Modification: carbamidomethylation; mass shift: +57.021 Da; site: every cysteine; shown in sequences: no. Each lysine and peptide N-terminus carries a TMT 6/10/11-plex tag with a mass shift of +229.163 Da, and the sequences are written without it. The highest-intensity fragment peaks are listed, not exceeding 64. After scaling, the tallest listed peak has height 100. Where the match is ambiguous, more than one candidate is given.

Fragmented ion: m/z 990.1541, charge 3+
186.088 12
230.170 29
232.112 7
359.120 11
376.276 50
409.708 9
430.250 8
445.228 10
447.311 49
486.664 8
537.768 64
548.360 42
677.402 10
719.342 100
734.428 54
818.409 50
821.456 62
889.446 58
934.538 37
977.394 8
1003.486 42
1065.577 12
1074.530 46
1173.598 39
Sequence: AESSDVANAVLDGADCVMLSGETAK (0.99)
Mods: only the fixed ones
Molecular formula: C117[13C]8H208N30[15N]2O46S2
Error: -5.6 ppm
Bond coverage: 15 of 24
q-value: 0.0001
Species: Danio rerio
Residues the ladder does not order: A1-E2, S3-D5, L11-V17
Fragment annotation: 376.28 = y(1)+, 447.31 = y(2)+, 548.36 = y(3)+, 677.40 = y(4)+, 734.43 = y(5)+, 821.46 = y(6)+, 934.54 = y(7)+, 1065.58 = y(8)+, 430.25 = b(2)+, 719.34 = b(5)+, 818.41 = b(6)+, 889.45 = b(7)+, 1003.49 = b(8)+, 1074.53 = b(9)+, 1173.60 = b(10)+, 186.09 = int AN, 359.12 = int DGAD, 230.17 = cleaved tag

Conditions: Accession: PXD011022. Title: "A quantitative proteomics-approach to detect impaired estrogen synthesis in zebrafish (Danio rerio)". Sample source (organism): Danio rerio. Recorded for this sample: material: liver; time: 21 days exposure. The digesting enzyme was trypsin. The instrument in this experiment was Q Exactive.